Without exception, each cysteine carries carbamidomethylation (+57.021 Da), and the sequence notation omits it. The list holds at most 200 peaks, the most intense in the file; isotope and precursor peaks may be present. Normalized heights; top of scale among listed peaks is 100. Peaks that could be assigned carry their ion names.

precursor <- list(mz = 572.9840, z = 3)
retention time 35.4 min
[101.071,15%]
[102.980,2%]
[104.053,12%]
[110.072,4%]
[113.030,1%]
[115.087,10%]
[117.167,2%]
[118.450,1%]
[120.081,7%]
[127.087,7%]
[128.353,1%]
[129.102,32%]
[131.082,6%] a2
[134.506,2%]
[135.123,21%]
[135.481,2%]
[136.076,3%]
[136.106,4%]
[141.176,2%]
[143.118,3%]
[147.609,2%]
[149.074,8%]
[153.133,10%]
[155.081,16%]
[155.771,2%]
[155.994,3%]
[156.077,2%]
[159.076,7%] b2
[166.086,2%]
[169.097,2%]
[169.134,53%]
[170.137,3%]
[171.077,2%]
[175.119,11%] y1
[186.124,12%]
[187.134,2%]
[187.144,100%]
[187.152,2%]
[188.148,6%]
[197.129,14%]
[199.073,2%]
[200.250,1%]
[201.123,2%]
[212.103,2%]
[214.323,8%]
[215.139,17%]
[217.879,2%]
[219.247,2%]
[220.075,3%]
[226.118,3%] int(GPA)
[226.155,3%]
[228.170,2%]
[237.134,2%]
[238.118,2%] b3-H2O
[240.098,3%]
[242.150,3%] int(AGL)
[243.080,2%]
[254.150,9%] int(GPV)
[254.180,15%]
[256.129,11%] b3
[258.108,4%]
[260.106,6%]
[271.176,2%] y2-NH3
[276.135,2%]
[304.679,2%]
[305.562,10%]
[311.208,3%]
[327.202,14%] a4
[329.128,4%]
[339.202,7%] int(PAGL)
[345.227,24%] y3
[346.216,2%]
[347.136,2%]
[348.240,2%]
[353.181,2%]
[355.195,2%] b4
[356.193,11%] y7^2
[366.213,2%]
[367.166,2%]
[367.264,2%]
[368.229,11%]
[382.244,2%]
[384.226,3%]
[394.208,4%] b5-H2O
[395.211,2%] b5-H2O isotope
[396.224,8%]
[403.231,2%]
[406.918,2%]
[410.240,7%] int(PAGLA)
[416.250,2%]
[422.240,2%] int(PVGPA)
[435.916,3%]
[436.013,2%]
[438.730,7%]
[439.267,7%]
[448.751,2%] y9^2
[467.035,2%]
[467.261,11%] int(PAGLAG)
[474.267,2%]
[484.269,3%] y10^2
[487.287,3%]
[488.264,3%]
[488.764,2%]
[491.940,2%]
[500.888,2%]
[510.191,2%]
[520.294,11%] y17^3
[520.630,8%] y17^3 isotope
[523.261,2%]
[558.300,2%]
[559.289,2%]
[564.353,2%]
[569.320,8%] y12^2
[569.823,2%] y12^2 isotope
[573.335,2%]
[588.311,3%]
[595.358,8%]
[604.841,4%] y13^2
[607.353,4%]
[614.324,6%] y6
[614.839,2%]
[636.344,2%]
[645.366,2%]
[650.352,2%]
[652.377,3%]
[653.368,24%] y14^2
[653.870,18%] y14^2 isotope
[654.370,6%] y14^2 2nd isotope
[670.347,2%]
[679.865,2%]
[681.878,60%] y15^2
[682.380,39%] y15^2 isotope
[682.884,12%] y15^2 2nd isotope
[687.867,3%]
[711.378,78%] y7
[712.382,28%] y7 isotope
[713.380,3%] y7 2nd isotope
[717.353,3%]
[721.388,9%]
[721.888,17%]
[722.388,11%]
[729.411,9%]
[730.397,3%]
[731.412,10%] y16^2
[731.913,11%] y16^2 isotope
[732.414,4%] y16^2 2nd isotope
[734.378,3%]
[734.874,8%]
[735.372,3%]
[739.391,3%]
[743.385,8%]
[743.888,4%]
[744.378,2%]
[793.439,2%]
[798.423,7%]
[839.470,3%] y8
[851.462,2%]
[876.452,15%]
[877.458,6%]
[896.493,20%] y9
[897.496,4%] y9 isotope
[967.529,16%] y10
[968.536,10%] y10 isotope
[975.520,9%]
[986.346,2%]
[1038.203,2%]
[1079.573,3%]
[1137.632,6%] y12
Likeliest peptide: TGPVGPAGLAGKPGPDGLR
Confidence: almost certain
Formula: C75H125N23O23
Precursor error: -1.0 ppm
Intensity explained: 43%
Backbone bonds with an ion: 13 of 18
Protein: Collagen alpha-2(XI) chain (Col11a2, Q64739)
Organism: Mus musculus

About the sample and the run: Sample from Mus musculus. Recorded for this sample: treatment: pulsed SILAC heavy lysine diet. Peptides were produced with trypsin as the protease. Fragmentation = HCD.